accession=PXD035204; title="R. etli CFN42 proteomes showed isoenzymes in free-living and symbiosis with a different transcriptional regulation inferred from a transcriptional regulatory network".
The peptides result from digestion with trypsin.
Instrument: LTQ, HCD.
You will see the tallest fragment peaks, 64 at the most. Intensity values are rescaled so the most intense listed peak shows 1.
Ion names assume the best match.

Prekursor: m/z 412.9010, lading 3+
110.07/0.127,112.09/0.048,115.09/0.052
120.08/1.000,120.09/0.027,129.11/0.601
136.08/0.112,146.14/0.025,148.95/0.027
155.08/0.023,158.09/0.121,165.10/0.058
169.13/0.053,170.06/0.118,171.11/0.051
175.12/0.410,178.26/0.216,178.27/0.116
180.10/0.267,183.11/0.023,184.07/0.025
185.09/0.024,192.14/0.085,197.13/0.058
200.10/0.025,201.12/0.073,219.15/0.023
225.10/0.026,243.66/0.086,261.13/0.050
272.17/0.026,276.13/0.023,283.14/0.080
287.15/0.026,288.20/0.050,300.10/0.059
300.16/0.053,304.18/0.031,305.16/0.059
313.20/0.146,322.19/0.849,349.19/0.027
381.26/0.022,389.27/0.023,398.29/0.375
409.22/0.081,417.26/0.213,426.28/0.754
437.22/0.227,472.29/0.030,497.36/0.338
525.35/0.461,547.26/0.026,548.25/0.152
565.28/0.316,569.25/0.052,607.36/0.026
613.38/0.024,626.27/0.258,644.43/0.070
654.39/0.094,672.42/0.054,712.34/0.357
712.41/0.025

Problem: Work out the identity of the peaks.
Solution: 175.12 is y1; 322.19 is y2; 437.22 is y3; 565.28 is y4; 283.14 is y4²⁺; 712.34 is y5; 313.20 is b3; 426.28 is b4; 525.35 is b5; 672.42 is b6; 158.09 is y1-NH3; 305.16 is y2-NH3; 547.26 is y4-H2O; 548.25 is y4-NH3; 398.29 is a4; 497.36 is a5; 644.43 is a6; 171.11 is internal-GI; 276.13 is internal-FQ; 112.09 is R-NH3 immonium; 120.08 is F immonium

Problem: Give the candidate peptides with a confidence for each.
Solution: {"RVGIVFQDFR": "99%"}
Further peaks fit a co-eluting peptide: FRLPVGC(+57.02)SFR (3+), giving 304.18 is b2; 409.22 is y3; 417.26 is b3; 569.25 is y4; 613.38 is b5; 626.27 is y5